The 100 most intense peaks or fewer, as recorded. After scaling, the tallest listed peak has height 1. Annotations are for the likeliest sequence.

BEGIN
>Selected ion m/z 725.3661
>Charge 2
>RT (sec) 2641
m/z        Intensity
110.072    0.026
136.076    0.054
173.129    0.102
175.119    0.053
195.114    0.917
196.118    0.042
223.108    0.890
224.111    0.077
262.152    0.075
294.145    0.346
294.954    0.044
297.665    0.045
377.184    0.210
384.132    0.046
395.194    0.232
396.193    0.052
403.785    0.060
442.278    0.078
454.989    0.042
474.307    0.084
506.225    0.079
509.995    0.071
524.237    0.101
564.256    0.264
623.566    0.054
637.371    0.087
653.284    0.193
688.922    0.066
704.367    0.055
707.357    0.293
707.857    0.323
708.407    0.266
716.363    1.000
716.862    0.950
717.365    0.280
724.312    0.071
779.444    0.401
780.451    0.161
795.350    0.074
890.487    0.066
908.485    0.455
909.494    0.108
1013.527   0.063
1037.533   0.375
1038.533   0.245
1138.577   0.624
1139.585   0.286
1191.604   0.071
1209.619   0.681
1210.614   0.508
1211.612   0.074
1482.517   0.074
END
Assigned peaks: 175.119 y1 +R | 262.152 y2 +S | 474.307 y4 +LV | 637.371 y5 +Y | 708.407 y6 +A | 779.444 y7 +A | 908.485 y8 +E | 1037.533 y9 +E | 1138.577 y10 +T | 1209.619 y11 +A | 890.487 y8-H2O | 1191.604 y11-H2O | 223.108 b2-H2O | 294.145 b3-H2O | 395.194 b4-H2O | 524.237 b5-H2O | 653.284 b6-H2O | 795.350 b8-H2O | 716.363 p-H2O++ | 136.076 imm(Y) | 224.111 b2-H2O isotope | 716.862 p-H2O++ isotope | 717.365 p-H2O++ 2nd isotope | 780.451 y7 isotope | 909.494 y8 isotope | 1038.533 y9 isotope | 1139.585 y10 isotope | 1210.614 y11 isotope | 1211.612 y11 2nd isotope
Peptide call: (ac)-TPATEEAAYLVSR (confidence 0.99)
Modifications: acetylation on the N-terminus; Chemical formula: C63H100N16O23; Precursor mass error: +2.0 ppm; Matched intensity: 74%; Bond coverage: 10 of 12; From protein: 5-phosphohydroxy-L-lysine phospho-lyase (PHYKPL, Q8IUZ5); Protein positions: 379-391; Taxon: Homo sapiens

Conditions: Sampled organism(s): Homo sapiens. Proteins were digested with trypsin. The method of fragmentation was HCD.